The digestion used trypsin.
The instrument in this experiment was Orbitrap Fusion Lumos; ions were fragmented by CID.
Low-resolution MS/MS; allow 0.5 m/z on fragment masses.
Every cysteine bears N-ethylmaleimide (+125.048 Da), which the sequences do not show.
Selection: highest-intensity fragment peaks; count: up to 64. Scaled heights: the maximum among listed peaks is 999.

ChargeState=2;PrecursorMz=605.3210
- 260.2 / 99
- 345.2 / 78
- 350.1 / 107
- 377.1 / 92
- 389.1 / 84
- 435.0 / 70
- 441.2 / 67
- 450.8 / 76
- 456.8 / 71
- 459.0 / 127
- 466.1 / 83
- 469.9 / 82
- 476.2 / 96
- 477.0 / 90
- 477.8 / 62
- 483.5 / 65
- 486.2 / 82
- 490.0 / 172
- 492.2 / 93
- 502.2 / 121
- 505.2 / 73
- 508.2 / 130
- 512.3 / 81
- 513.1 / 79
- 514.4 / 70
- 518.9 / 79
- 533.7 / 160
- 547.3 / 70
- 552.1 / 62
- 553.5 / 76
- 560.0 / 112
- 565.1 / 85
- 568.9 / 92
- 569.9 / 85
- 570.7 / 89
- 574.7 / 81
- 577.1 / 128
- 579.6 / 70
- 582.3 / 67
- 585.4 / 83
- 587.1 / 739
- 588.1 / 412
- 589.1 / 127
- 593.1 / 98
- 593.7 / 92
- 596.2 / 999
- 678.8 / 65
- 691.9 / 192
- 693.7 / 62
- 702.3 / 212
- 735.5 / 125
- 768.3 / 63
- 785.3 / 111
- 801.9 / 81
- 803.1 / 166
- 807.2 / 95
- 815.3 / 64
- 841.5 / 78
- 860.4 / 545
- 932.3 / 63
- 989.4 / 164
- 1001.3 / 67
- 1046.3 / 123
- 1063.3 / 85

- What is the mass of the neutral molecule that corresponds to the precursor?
  First m/z − 1.00728, then × 2: 1208.627 Da.

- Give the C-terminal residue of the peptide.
  The residue is lysine (K).

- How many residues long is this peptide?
  11 residues.

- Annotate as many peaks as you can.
  y2	260.2
y4	502.2
y6	702.3
y8	860.4
y9	989.4
y10	1046.3
b3	350.1
b5	508.2
b10	1063.3
y7-H2O	785.3
b5-H2O	490.0
b9-H2O	932.3
y3 or b4-H2O	389.1
y7 or b8-H2O	803.1
parent-H2O++	596.2

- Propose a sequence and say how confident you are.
  1) YGEGTVTLELK: 99%